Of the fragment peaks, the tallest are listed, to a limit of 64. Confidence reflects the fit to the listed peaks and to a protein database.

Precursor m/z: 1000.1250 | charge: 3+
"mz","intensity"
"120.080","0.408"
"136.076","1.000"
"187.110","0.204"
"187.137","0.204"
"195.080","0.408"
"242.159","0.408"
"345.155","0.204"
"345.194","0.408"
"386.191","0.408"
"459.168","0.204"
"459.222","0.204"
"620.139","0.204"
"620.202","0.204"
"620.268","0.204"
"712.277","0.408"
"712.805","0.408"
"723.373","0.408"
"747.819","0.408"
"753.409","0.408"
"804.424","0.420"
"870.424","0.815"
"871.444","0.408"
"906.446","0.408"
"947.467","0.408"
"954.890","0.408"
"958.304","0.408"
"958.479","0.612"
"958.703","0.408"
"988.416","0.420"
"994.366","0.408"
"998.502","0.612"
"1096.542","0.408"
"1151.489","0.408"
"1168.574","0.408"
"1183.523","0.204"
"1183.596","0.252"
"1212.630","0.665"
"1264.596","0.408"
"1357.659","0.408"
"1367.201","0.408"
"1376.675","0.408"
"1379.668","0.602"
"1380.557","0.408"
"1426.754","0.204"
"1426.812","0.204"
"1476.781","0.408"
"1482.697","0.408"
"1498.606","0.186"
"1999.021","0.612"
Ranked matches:
- LSHC[Carbamidomethyl]EDFVYNDAATYTLQFDTNFVK | high, 90%
Mods: carbamidomethylation on C4 | Error: +1.4 ppm | Explained intensity: 29% | Cleavages seen: 7 of 24 | Measured neutral mass: 2997.353 Da | Residues the ladder does not order: L1-V8, N10-D11, A12-Y15, T16-L17, D20-K25
Fragment annotation: 723.37 y6, 870.42 y7, 998.50 y8, 1212.63 y10, 988.42 b8, 1151.49 b9, 1380.56 b11, 1357.66 y11-H2O, 120.08 Imm-F, 136.08 Imm-Y

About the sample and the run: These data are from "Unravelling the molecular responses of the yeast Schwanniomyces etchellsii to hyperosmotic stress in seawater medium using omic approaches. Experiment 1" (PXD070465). Conditions of this sample: organism: Schwanniomyces etchellsii; strain: CECT 11406; material: yeast cells. The digestion used trypsin. Instrument: TripleTOF 6600+.